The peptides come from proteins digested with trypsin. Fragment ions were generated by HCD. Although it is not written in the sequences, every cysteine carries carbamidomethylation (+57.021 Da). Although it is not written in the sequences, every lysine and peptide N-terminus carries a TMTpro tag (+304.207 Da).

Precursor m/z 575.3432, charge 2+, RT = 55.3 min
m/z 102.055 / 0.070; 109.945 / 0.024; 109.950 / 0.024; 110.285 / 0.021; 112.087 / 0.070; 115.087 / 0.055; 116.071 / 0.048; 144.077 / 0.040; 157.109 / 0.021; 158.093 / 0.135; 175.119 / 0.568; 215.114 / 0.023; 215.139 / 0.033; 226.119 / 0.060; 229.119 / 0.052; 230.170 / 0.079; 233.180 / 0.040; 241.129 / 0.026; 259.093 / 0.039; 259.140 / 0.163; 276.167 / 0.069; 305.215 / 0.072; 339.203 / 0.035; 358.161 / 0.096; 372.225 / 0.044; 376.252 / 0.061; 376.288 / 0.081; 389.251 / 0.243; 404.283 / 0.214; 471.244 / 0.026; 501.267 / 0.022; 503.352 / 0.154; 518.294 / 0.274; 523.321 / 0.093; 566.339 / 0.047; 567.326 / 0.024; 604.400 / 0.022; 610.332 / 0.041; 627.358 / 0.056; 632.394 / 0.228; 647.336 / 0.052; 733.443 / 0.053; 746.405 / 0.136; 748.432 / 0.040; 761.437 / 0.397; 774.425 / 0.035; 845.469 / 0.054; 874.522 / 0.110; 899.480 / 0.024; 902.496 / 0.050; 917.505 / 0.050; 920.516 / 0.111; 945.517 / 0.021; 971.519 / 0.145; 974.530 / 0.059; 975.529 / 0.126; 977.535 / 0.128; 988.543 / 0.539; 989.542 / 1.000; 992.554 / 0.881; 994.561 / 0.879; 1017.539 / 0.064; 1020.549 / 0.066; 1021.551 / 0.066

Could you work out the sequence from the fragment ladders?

The precursor has m/z 575.3432 and charge 2+, which gives a neutral mass of 1148.672 Da.

y fragments, read from the C-terminus, starting with one water and one proton (19.018):
y1 175.119: +156.101 = R
y2 276.167: +101.048 = T
y3 389.251: +113.084 = L/I
y4 518.294: +129.043 = E
y5 647.336: +129.042 = E
y6 746.405: +99.069 = V
Between the last y ion and the whole peptide (MH+): 403.27 = V with the terminal +304.21

b series, N-terminal residue first, counted from a proton (1.007):
b1 404.283: +403.276 = V with the terminal +304.21
b2 503.352: +99.069 = V
b3 632.394: +129.042 = E
b4 761.437: +129.043 = E
b5 874.522: +113.085 = L/I
From the end of the b ladder to the whole peptide (MH+, less water): 257.15 = a gap consistent with R + T

Match: VVEELTR, calculated mass 1148.673 Da. Caveat: nothing in these steps tells L from I.

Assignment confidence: 99%
Ion assignments: [(102.055, "imm. E"), (112.087, "imm. R-NH3"), (157.109, "y(1)-H2O"), (158.093, "y(1)-NH3"), (175.119, "y(1)"), (259.140, "y(2)-NH3"), (276.167, "y(2)"), (305.215, "whole tag"), (358.161, "internal-VEE"), (372.225, "y(3)-NH3"), (376.288, "a(1)"), (389.251, "y(3)"), (404.283, "b(1)"), (471.244, "internal-VEEL"), (501.267, "y(4)-NH3"), (503.352, "b(2)"), (518.294, "y(4)"), (566.339, "p-H2O++"), (604.400, "a(3)"), (632.394, "b(3)"), (647.336, "y(5)"), (733.443, "a(4)"), (746.405, "y(6)"), (761.437, "b(4)"), (874.522, "b(5)")]